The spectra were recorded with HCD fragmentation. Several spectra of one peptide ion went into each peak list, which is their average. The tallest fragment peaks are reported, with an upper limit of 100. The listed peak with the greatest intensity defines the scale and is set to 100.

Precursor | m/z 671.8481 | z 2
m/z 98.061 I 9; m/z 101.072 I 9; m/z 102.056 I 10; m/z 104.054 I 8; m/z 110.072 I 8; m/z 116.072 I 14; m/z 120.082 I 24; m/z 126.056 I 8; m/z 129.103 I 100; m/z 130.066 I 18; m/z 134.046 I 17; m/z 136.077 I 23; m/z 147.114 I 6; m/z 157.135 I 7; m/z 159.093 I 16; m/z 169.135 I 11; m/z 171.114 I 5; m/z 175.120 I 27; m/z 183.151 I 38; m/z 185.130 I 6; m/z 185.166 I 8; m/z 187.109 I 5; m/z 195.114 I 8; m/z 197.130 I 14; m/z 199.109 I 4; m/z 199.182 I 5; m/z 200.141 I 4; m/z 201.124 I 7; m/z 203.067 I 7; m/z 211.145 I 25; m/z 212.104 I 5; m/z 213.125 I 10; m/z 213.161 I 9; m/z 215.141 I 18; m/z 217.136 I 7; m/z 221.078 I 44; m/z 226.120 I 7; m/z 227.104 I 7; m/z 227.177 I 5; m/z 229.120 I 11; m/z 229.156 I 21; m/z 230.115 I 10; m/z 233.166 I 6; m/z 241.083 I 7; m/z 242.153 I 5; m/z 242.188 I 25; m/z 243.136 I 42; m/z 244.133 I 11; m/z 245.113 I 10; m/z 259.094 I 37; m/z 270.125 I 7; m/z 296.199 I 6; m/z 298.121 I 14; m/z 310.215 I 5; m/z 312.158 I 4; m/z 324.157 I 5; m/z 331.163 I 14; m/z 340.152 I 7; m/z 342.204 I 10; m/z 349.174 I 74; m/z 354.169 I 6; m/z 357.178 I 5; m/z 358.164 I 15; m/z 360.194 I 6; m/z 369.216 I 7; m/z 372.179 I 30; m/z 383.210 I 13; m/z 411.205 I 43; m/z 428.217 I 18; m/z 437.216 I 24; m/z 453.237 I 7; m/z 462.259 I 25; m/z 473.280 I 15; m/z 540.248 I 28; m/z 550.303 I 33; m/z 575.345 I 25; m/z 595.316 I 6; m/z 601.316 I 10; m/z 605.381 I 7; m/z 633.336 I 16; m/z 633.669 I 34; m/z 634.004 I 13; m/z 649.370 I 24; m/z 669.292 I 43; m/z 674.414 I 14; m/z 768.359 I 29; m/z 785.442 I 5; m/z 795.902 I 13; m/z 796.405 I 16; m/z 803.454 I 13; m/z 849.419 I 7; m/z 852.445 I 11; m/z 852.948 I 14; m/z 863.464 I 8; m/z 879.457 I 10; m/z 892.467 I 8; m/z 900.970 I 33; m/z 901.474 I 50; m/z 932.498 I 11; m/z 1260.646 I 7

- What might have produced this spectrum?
  Q[-17.0265]WLEEVLLKSD
Certainty: 99%

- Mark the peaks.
  immonium E 102.056; y1 134.046; immonium W 159.093; y2-H2O 203.067; y2 221.078; a2 270.125; b2 298.121; y3-H2O 331.163; int. EEV-H2O 340.152; int. EVL 342.204; y3 349.174; int. LEE-H2O 354.169; int. EEV 358.164; int. LEE 372.179; a3 383.210; b3 411.205; y4 462.259; b4 540.248; y5 575.345; b5 669.292; y6 674.414; b6 768.359; y7-H2O 785.442; y7 803.454; y8 932.498

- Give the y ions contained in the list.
  y1, y2, y3, y4, y5, y6, y7 and y8.